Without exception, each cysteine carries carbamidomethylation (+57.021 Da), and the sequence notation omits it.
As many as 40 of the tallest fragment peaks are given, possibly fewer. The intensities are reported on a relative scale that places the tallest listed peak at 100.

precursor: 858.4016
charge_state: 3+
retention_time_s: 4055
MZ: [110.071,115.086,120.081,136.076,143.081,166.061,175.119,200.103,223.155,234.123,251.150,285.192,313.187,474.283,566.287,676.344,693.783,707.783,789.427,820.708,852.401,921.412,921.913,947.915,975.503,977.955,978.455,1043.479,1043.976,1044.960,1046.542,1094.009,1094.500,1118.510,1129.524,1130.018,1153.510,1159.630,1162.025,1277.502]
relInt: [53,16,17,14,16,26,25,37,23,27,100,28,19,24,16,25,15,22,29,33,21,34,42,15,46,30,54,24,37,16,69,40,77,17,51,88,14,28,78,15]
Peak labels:
175.119,y(1) +R
474.283,y(3) +WL
676.344,y(5) +SD
789.427,y(6) +L
975.503,y(7) +W
1046.542,y(8) +A
1159.630,y(9) +L
947.915,y(14)^2
1118.510,y(17)^2 +NNL
1162.025,y(18)^2 +S
820.708,y(19)^3 +H
251.150,b(2) +LH
1277.502,b(10)
707.783,b(11)^2 +H
1153.510,y(18)-NH3^2
223.155,a(2)
852.401,p-H2O^3
110.071,H immonium
136.076,Y immonium
Peptide: LHSNNLYCDCHLAWLSDWLR
Confidence: confident, 99%
Also possible: none
Modified residues: only the fixed ones
Mass error: +3.5 ppm
Bond coverage: 12 of 19
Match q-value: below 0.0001
Protein: Slit homolog 2 protein (SLIT2, O94813)
Organism: Homo sapiens
Order taken from the database: N4-L6, Y7-C10, S16-D17, W18-L19

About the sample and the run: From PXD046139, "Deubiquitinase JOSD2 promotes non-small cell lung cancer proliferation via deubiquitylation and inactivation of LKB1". Biological source: Homo sapiens. Conditions of this sample: material: cell lysate affinity pull-down. Proteolysis was carried out with trypsin. Fragment spectra were generated by HCD and measured on Q Exactive Plus.